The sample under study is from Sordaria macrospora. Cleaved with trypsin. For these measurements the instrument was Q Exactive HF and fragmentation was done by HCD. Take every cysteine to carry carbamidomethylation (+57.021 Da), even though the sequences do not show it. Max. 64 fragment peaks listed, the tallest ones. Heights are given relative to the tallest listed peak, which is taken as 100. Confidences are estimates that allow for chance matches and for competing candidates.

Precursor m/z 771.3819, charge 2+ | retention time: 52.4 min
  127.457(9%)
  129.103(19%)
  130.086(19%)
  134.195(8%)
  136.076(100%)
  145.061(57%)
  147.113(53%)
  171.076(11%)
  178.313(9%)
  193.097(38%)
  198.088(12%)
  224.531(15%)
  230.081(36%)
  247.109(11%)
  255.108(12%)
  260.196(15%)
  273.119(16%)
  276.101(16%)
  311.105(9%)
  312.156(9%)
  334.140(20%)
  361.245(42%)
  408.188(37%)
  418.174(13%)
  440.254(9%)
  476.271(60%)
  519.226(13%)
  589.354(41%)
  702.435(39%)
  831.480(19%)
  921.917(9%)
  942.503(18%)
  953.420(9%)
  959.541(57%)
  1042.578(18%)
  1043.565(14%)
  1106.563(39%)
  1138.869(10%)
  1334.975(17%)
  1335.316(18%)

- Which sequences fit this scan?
  SGAGYM[+15.9949]QELLDTIK - 0.99

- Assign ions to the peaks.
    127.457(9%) [?]
  129.103(19%) [y1-H2O]
  130.086(19%) [y1-NH3]
  134.195(8%) [?]
  136.076(100%) [Y immonium]
  145.061(57%) [b2]
  147.113(53%) [y1]
  171.076(11%) [?]
  178.313(9%) [?]
  193.097(38%) [?]
  198.088(12%) [b3-H2O]
  224.531(15%) [?]
  230.081(36%) [?]
  247.109(11%) [?]
  255.108(12%) [b4-H2O]
  260.196(15%) [y2]
  273.119(16%) [b4]
  276.101(16%) [M[+15.9949]Q internal]
  311.105(9%) [YM[+15.9949] internal]
  312.156(9%) [?]
  334.140(20%) [?]
  361.245(42%) [y3]
  408.188(37%) [?]
  418.174(13%) [b5-H2O]
  440.254(9%) [?]
  476.271(60%) [y4]
  519.226(13%) [?]
  589.354(41%) [y5]
  702.435(39%) [y6]
  831.480(19%) [y7]
  921.917(9%) [?]
  942.503(18%) [y8-NH3]
  953.420(9%) [?]
  959.541(57%) [y8]
  1042.578(18%) [y9-CH4SO]
  1043.565(14%) [?]
  1106.563(39%) [y9]
  1138.869(10%) [?]
  1334.975(17%) [?]
  1335.316(18%) [?]